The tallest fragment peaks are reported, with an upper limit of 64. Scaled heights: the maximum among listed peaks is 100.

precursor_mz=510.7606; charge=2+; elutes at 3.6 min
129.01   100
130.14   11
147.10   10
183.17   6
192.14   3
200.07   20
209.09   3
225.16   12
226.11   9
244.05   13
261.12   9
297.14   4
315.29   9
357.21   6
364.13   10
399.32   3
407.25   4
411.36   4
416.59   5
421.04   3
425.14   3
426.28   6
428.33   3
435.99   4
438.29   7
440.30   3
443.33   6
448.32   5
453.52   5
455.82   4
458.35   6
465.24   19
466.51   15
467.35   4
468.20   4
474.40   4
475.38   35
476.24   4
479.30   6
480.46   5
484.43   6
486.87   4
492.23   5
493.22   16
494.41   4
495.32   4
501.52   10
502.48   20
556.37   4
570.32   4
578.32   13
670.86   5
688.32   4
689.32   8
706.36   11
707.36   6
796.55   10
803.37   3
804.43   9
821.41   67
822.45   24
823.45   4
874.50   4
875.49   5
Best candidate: AKDQLTCNK
Match confidence: 99%
Modified residues: none
Formula: C41H73N13O15S
Precursor error: -0.3 ppm
Matched intensity: 62%
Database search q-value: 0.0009
Protein: Complement C3 (C3, P01024)
Residues: 1352-1360
Organism: Homo sapiens
Neutral mass: 1019.507 Da
Order not fixed by the main ion series: none
What each peak is: 147.10 -> y1; 261.12 -> y2; 364.13 -> y3; 465.24 -> y4; 578.32 -> y5; 706.36 -> y6; 821.41 -> y7; 475.38 -> y8^2+; 200.07 -> b2; 315.29 -> b3; 443.33 -> b4; 556.37 -> b5; 874.50 -> b8; 129.01 -> y1-H2O; 244.05 -> y2-NH3; 688.32 -> y6-H2O; 689.32 -> y6-NH3; 803.37 -> y7-H2O; 804.43 -> y7-NH3; 183.17 -> b2-NH3; 297.14 -> b3-H2O; 425.14 -> b4-H2O; 426.28 -> b4-NH3; 707.36 -> y6 iso1; 822.45 -> y7 iso1

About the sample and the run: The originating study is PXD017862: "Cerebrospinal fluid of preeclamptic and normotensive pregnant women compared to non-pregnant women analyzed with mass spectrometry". The biological material was derived from Homo sapiens. Recorded for this sample: material: cerebrospinal fluid. Proteins were subjected to digestion with trypsin. These are HCD spectra acquired on Orbitrap Fusion Lumos. Fragment m/z values are accurate only to about 0.5.